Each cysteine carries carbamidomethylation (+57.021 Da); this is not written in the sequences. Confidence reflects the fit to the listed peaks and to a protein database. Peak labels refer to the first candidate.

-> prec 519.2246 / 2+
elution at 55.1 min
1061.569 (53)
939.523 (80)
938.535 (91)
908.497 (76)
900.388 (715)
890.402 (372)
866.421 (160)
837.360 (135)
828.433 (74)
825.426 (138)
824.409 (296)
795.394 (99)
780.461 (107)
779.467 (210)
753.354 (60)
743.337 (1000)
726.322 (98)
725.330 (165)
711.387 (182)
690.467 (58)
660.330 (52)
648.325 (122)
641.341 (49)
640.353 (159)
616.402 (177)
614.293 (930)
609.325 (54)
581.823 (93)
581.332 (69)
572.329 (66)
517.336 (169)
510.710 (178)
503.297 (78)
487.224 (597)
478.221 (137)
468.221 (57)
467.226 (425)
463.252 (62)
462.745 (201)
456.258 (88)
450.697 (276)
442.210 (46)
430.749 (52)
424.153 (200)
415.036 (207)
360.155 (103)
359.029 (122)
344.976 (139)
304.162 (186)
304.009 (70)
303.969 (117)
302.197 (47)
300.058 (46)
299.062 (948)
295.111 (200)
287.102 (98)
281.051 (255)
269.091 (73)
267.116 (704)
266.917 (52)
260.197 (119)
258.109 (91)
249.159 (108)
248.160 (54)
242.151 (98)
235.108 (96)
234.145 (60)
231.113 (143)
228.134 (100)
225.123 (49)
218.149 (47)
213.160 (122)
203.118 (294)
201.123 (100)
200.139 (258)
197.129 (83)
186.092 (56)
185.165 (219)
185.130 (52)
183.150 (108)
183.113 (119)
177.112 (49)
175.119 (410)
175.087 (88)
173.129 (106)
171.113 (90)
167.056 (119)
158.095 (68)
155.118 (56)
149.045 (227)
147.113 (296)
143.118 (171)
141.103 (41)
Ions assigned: y1 at 175.119, y2 at 304.162, y3 at 467.226, y4 at 614.293, y5 at 743.337, y6 at 890.402, b2 at 295.111, b3 at 424.153, y1-NH3 at 158.095, y5-H2O at 725.330, b2-CH4SO at 231.113, b3-CH4SO at 360.155, a2 at 267.116, p-CH4SO^2 at 487.224, p-NH3^2 at 510.710
Potential peptides:
#1 M[Oxidation]FEFYER, 0.99
Intensity explained: 36%
Bonds covered: 6 of 6
Source protein: NADH dehydrogenase [ubiquinone] iron-sulfur protein 2, mitochondrial (NDUFS2, P17694)
Location: 210-216
Protein's organism: Bos taurus
Residues the ladder does not order: none
Looks chimeric with: GAEYVASVLK, 2+, precursor 518.79. Ions: y1 at 147.113, b3 at 258.109, y2 at 260.197, y5 at 517.336, y6 at 616.402, y7 at 779.467

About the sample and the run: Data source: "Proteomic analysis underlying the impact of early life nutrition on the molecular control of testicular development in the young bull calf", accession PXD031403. The specimen is from Bos taurus. Sample conditions: material: testes parenchyma. Enzyme: trypsin. The instrument in this experiment was Q Exactive; ions were fragmented by HCD.